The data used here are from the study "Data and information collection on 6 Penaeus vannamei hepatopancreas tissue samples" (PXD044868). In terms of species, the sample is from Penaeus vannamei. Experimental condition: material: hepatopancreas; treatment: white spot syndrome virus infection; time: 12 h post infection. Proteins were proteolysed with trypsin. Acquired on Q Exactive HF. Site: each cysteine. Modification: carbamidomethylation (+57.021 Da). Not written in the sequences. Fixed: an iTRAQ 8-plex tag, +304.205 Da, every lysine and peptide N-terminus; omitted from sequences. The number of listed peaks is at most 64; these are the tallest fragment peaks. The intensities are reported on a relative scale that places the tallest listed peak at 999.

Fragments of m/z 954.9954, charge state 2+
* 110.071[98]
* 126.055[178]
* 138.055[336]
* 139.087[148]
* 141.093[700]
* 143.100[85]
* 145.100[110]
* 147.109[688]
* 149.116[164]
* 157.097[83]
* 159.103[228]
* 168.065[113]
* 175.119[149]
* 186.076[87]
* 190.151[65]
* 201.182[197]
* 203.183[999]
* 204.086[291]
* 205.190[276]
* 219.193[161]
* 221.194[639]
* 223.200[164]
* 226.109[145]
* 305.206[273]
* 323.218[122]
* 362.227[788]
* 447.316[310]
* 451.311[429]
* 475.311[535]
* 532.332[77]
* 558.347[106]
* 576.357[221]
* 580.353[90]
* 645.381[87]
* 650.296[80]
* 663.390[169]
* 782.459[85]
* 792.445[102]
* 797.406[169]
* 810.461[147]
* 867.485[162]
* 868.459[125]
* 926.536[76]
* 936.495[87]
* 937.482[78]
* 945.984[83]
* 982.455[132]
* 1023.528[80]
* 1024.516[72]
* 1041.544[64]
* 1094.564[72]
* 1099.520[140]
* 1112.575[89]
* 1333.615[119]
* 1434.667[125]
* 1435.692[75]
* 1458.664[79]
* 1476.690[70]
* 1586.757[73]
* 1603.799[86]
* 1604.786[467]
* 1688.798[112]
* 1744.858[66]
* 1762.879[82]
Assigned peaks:
* 451.31 = y1 +K
* 580.35 = y2 +E
* 797.41 = y4 +GC
* 1099.52 = y8
* 1333.62 = y10 +SF
* 1434.67 = y11 +T
* 362.23 = b1 +G
* 475.31 = b2 +I
* 576.36 = b3 +T
* 663.39 = b4 +S
* 810.46 = b5 +F
* 867.49 = b6 +G
* 1041.54 = b8 +SS
* 1112.58 = b9 +A
* 1458.66 = b12 +GCE
* 558.35 = b3-H2O
* 645.38 = b4-H2O
* 792.45 = b5-H2O
* 936.50 = b7-H2O
* 1023.53 = b8-H2O
* 1094.56 = b9-H2O
* 447.32 = a2
* 782.46 = a5
* 945.98 = precursor-H2O²⁺
* 305.21 = cleaved tag
Ranked matches:
#1 GITSFGSSAGCEK | 99%
Mods: only the fixed ones
Molecular formula: C67[13C]14H133N21[15N]2O27S
Monoisotopic mass: 1907.9872 Da
Intensity explained: 37%
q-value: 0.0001